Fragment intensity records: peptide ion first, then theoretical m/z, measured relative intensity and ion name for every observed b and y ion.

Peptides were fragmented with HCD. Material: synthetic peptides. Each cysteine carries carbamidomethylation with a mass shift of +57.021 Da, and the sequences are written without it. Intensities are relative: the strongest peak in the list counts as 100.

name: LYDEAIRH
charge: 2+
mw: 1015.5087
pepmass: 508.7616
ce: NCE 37
ions:
  - {Mz: 156.077, rel: 18, ion: "y1"}
  - {Mz: 277.155, rel: 7, ion: "b2"}
  - {Mz: 312.178, rel: 8, ion: "y2"}
  - {Mz: 313.174, rel: 2, ion: "y5++"}
  - {Mz: 392.182, rel: 5, ion: "b3"}
  - {Mz: 425.262, rel: 8, ion: "y3"}
  - {Mz: 452.220, rel: 7, ion: "y7++"}
  - {Mz: 496.299, rel: 25, ion: "y4"}
  - {Mz: 625.342, rel: 45, ion: "y5"}
  - {Mz: 740.369, rel: 100, ion: "y6"}
  - {Mz: 903.432, rel: 40, ion: "y7"}

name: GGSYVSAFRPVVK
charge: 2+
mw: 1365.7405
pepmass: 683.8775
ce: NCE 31
ions:
  - {Mz: 147.113, rel: 11, ion: "y1"}
  - {Mz: 202.082, rel: 8, ion: "b3"}
  - {Mz: 246.181, rel: 8, ion: "y2"}
  - {Mz: 365.146, rel: 16, ion: "b4"}
  - {Mz: 442.302, rel: 10, ion: "y4"}
  - {Mz: 452.274, rel: 5, ion: "y8++"}
  - {Mz: 463.230, rel: 2, ion: "b9++"}
  - {Mz: 464.214, rel: 6, ion: "b5"}
  - {Mz: 501.808, rel: 8, ion: "y9++"}
  - {Mz: 551.246, rel: 2, ion: "b6"}
  - {Mz: 583.340, rel: 8, ion: "y10++"}
  - {Mz: 598.404, rel: 8, ion: "y5"}
  - {Mz: 622.283, rel: 1, ion: "b7"}
  - {Mz: 626.856, rel: 7, ion: "y11++"}
  - {Mz: 655.367, rel: 3, ion: "y12++"}
  - {Mz: 745.472, rel: 18, ion: "y6"}
  - {Mz: 816.509, rel: 21, ion: "y7"}
  - {Mz: 903.541, rel: 100, ion: "y8"}
  - {Mz: 925.453, rel: 8, ion: "b9"}
  - {Mz: 1002.609, rel: 34, ion: "y9"}
  - {Mz: 1121.574, rel: 8, ion: "b11"}
  - {Mz: 1165.673, rel: 3, ion: "y10"}
  - {Mz: 1220.642, rel: 10, ion: "b12"}

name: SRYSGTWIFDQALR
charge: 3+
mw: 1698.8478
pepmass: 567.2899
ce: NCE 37
ions:
  - {Mz: 175.119, rel: 20, ion: "y1"}
  - {Mz: 244.140, rel: 2, ion: "b2"}
  - {Mz: 288.203, rel: 7, ion: "y2"}
  - {Mz: 359.240, rel: 10, ion: "y3"}
  - {Mz: 487.299, rel: 53, ion: "y4"}
  - {Mz: 494.236, rel: 2, ion: "b4"}
  - {Mz: 551.257, rel: 6, ion: "b5"}
  - {Mz: 602.326, rel: 49, ion: "y5"}
  - {Mz: 607.285, rel: 2, ion: "b10++"}
  - {Mz: 652.305, rel: 34, ion: "b6"}
  - {Mz: 749.394, rel: 100, ion: "y6"}
  - {Mz: 838.384, rel: 60, ion: "b7"}
  - {Mz: 862.478, rel: 18, ion: "y7"}
  - {Mz: 951.468, rel: 11, ion: "b8"}
  - {Mz: 1048.557, rel: 2, ion: "y8"}

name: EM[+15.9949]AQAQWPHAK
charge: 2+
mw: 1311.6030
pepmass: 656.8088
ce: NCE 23
ions:
  - {Mz: 147.113, rel: 9, ion: "y1"}
  - {Mz: 218.150, rel: 13, ion: "y2"}
  - {Mz: 277.085, rel: 25, ion: "b2"}
  - {Mz: 348.122, rel: 12, ion: "b3"}
  - {Mz: 355.209, rel: 10, ion: "y3"}
  - {Mz: 452.262, rel: 100, ion: "y4"}
  - {Mz: 476.181, rel: 8, ion: "b4"}
  - {Mz: 518.770, rel: 11, ion: "y9++"}
  - {Mz: 547.218, rel: 10, ion: "b5"}
  - {Mz: 548.237, rel: 3, ion: "b9++"}
  - {Mz: 592.287, rel: 13, ion: "y10++"}
  - {Mz: 638.341, rel: 43, ion: "y5"}
  - {Mz: 675.277, rel: 11, ion: "b6"}
  - {Mz: 766.399, rel: 28, ion: "y6"}
  - {Mz: 837.437, rel: 52, ion: "y7"}
  - {Mz: 861.356, rel: 18, ion: "b7"}
  - {Mz: 965.495, rel: 19, ion: "y8"}
  - {Mz: 1036.532, rel: 50, ion: "y9"}
  - {Mz: 1095.468, rel: 8, ion: "b9"}
  - {Mz: 1166.505, rel: 3, ion: "b10"}

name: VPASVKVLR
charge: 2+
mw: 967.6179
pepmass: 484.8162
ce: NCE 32
ions:
  - {Mz: 175.119, rel: 18, ion: "y1"}
  - {Mz: 197.128, rel: 6, ion: "b2"}
  - {Mz: 268.166, rel: 2, ion: "b3"}
  - {Mz: 288.203, rel: 2, ion: "y2"}
  - {Mz: 351.237, rel: 7, ion: "y6++"}
  - {Mz: 355.198, rel: 3, ion: "b4"}
  - {Mz: 386.756, rel: 8, ion: "y7++"}
  - {Mz: 387.271, rel: 7, ion: "y3"}
  - {Mz: 435.282, rel: 100, ion: "y8++"}
  - {Mz: 515.366, rel: 11, ion: "y4"}
  - {Mz: 614.435, rel: 6, ion: "y5"}
  - {Mz: 701.467, rel: 27, ion: "y6"}
  - {Mz: 772.504, rel: 35, ion: "y7"}
  - {Mz: 869.557, rel: 16, ion: "y8"}